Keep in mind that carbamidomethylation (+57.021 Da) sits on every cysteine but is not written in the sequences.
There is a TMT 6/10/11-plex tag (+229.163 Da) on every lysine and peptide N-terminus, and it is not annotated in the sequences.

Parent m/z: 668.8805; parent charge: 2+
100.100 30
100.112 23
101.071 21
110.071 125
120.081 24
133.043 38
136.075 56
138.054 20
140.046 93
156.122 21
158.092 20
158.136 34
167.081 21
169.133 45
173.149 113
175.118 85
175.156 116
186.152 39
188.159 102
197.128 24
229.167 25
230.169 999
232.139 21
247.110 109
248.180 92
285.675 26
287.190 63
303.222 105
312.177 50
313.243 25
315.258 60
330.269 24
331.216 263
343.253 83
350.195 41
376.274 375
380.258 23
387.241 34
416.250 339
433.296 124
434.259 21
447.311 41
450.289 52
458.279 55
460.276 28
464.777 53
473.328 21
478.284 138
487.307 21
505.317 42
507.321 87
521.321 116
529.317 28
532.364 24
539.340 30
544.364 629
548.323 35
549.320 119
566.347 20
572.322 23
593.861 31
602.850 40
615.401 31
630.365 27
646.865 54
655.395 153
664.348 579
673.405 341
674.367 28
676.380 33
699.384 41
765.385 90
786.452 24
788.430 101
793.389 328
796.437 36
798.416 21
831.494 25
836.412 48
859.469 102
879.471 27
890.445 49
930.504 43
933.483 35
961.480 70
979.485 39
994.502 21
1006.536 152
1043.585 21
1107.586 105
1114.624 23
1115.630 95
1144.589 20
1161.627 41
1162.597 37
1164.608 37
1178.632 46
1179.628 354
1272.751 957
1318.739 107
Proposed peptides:
#1 TFADEPAK: very strong
Modifications: only the fixed ones; Monoisotopic mass: 1335.7440 Da; Intensity explained: 47%; Bond coverage: 7 of 7; Source protein: Dolichyl-diphosphooligosaccharide--protein glycosyltransferase subunit 2 (NEMVEDRAFT_v1g245416, A7SI16); Protein's organism: Nematostella vectensis; Specificity: one end was not made by the enzyme
Matched peaks: 120.081 immonium F, 230.169 cleaved tag, 303.222 a1, 331.216 b1, 376.274 y1, 447.311 y2, 450.289 a2, 460.276 b2-H2O, 478.284 b2, 544.364 y3, 549.320 b3, 655.395 y4-H2O, 664.348 b4, 673.405 y4, 788.430 y5, 793.389 b5, 859.469 y6, 890.445 b6, 933.483 a7, 961.480 b7, 1006.536 y7

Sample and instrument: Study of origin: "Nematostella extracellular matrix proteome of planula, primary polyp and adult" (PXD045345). Organism(s): Nematostella vectensis. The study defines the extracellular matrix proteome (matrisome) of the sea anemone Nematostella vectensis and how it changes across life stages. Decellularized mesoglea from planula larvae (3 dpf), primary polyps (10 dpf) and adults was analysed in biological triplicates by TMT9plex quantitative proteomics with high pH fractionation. Experimental condition: material: decellularized mesoglea (extracellular matrix). For digestion, trypsin was used. Note that the instrument was Q Exactive.